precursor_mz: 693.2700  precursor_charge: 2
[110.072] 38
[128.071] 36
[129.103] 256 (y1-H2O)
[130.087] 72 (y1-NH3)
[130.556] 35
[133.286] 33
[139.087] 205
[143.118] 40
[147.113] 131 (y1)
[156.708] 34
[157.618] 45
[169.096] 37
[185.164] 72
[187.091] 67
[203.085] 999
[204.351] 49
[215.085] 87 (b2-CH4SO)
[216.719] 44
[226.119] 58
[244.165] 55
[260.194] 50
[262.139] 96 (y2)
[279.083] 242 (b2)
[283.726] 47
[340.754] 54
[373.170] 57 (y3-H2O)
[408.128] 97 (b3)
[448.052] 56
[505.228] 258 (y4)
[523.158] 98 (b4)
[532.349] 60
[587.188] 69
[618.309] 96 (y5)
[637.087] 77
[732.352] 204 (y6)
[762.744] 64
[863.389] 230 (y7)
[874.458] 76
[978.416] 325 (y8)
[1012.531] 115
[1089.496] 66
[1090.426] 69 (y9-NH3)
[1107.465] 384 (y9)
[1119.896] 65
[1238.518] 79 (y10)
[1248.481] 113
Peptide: M[+15.9949]MEDMNLNEDK (tentative); alternatively MM[+15.9949]EDMNLNEDK (speculative)
Source protein: Protein diaphanous homolog 3 (DIAPH3, Q9NSV4)
Location: 129-139

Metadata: Sample source (organism): Homo sapiens. Recorded for this sample: strain: HEK293T; material: cells; method: Q Exactive, data-dependent MS/MS. The proteins underwent trypsin digestion. The technique used to fragment the peptides was HCD.